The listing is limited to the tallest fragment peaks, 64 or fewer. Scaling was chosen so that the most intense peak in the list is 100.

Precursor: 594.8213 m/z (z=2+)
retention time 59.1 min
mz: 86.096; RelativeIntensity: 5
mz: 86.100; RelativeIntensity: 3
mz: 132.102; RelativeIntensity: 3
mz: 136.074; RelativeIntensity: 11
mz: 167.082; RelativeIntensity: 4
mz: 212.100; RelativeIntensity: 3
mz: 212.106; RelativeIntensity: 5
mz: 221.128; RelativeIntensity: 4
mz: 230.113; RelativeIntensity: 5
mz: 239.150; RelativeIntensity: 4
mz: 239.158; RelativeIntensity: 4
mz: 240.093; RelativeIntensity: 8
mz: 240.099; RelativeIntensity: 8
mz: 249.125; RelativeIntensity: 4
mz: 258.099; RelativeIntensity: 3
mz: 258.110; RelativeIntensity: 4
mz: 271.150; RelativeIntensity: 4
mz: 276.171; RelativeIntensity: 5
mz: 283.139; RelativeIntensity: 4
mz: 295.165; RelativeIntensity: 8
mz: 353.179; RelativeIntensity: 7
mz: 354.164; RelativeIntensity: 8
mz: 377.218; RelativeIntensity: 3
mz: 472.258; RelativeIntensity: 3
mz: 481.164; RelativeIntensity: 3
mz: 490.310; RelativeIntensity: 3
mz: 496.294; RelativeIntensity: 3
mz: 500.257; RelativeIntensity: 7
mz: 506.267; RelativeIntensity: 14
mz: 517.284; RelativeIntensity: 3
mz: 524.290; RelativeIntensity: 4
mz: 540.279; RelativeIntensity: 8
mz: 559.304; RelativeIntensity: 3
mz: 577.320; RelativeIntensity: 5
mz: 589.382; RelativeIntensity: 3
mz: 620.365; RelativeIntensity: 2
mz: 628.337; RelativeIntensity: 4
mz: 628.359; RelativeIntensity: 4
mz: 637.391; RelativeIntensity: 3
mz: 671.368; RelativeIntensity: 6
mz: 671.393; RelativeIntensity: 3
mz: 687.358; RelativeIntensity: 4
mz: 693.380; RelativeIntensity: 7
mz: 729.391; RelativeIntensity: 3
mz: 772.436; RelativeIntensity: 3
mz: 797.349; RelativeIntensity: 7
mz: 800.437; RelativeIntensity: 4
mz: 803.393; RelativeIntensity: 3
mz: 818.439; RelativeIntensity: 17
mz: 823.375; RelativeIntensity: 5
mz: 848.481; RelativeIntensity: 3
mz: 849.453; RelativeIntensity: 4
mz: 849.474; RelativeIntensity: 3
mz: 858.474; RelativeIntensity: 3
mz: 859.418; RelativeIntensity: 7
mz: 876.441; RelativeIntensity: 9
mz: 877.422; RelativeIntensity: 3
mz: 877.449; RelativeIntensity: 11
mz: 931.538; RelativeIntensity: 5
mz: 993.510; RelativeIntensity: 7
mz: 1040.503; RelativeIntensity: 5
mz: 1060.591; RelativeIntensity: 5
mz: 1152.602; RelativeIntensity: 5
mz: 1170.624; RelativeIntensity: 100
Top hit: QEIFKTFYL
Reliability: very high
Lower-ranked matches: none
Modified residues: none | Calculated mass: 1187.6227 Da | Explained intensity: 33% | Cleavages seen: 6 of 8 | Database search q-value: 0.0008 | Source protein: Cullin-4B (CUL4B, Q13620) | Residues: 705-713 | Organism: Homo sapiens | Neutral mass: 1187.628 Da | Order taken from the database: K5-F7
Annotation:
imm. L/I 86.096
y1 132.102
imm. Y 136.074
a2 230.113
b2-H2O 240.099
b2 258.110
y2 295.165
b3-H2O 353.179
b3-NH3 354.164
int(FKT) 377.218
b4-H2O 500.257
int(FKTF) 524.290
int(KTFY) 540.279
b5-H2O 628.337
y5 671.368
b6-H2O 729.391
y6-H2O 800.437
y6 818.439
b7-NH3 877.449
y7 931.538
b8-NH3 1040.503
y8 1060.591

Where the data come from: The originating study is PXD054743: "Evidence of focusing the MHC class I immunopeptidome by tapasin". Origin (species): Homo sapiens. Data were acquired on peptides that had not been treated with a protease. Measured on TripleTOF 5600.